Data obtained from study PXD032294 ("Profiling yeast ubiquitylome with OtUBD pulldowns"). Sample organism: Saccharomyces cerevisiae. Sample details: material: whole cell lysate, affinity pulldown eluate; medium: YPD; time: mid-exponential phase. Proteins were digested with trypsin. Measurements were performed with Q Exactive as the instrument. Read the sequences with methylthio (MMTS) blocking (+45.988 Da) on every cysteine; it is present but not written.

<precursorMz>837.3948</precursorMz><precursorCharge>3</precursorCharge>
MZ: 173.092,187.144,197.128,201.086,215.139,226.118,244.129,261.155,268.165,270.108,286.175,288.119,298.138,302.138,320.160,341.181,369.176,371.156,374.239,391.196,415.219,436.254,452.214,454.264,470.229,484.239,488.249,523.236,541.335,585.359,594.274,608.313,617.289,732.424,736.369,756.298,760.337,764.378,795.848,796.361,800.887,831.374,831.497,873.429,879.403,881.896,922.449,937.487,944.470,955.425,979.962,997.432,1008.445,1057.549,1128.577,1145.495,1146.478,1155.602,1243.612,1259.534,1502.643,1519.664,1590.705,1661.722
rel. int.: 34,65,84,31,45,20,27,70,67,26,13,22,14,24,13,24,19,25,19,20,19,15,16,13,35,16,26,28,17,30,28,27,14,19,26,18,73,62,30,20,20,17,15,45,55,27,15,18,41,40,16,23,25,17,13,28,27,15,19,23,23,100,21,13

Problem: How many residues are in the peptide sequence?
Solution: 23 residues in total.

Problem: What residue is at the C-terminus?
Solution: Residue: lysine (K).

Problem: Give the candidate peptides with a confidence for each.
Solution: ITAESVFTAAPYNHEN[+0.9840]GIACINK [99%]

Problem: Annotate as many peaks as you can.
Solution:
- y13, 1519.66
- b2-18, 197.13
- y13(2+), 760.34
- y2, 261.16
- b3-18, 268.17
- a2, 187.14
- y7, 764.38
- y8, 879.40
- b2, 215.14
- y17(2+), 955.43
- internal-TA, 173.09
- internal-AE, 201.09
- y14(2+), 795.85
- y4, 523.24
- y5, 594.27
- y10, 1145.50
- y16(2+), 881.90
- y2-17, 244.13
- internal-AES-18, 270.11
- y9, 1008.45
- internal-TAAP, 341.18
- y13-17, 1502.64
- y11, 1259.53
- internal-AES, 288.12
- y14, 1590.71
- internal-FTAA, 391.20
- y3, 374.24
- b4, 415.22
- internal-PYNHEN[+0.9840], 756.30
- y15(2+), 831.37
- b5-18, 484.24
- b3, 286.18
- y15, 1661.72
- internal-FTA, 320.16

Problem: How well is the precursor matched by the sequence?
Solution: The mass error is +0.3 ppm, as the calculated m/z is 837.3945.

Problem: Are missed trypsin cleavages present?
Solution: There are none.

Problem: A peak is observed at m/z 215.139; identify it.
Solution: Peak at m/z 215.139, assigned b2: the first 2 residues (IT), charge 1+.

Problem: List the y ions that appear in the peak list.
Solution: y2, y3, y4, y5, y7, y8, y9, y10, y11, y13, y14, y15, y16 and y17.